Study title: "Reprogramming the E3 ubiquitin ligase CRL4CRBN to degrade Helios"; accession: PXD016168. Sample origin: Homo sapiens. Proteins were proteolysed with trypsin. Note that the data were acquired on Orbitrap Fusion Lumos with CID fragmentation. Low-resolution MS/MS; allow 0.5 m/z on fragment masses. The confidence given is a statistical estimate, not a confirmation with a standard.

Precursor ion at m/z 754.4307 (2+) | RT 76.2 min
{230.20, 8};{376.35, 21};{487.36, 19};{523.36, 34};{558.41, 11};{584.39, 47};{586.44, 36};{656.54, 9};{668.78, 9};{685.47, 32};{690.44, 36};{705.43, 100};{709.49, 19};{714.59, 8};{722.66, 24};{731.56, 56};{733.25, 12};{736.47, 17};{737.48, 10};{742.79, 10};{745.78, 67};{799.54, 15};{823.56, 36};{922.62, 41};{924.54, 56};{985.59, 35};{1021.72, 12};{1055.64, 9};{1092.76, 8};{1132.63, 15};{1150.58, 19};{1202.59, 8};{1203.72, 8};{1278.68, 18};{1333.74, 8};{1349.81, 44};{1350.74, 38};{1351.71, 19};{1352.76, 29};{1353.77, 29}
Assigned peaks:
376.35  y1
523.36  y2
709.49  y4
823.56  y5
922.62  y6
1021.72  y7
1092.76  y8
487.36  b3
586.44  b4
685.47  b5
799.54  b6
985.59  b8
1132.63  b9
558.41  a4
745.78  prec-H2O²⁺
Suggested sequence: [+229.1629]-GT[+27.9949]AVVNGEFK[+229.1629]
Probability correct: 90%
Modified residues: a TMT 6/10/11-plex tag on the N-terminus, formylation on T2 and a TMT 6/10/11-plex tag on K10; Calculated monoisotopic mass: 1506.8448 Da; Error: +1.4 ppm; Share of listed intensity explained: 39%; Cleavages seen: 7 of 9; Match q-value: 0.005; Organism: Homo sapiens; Residues the ladder does not order: G1-T2, G7-E8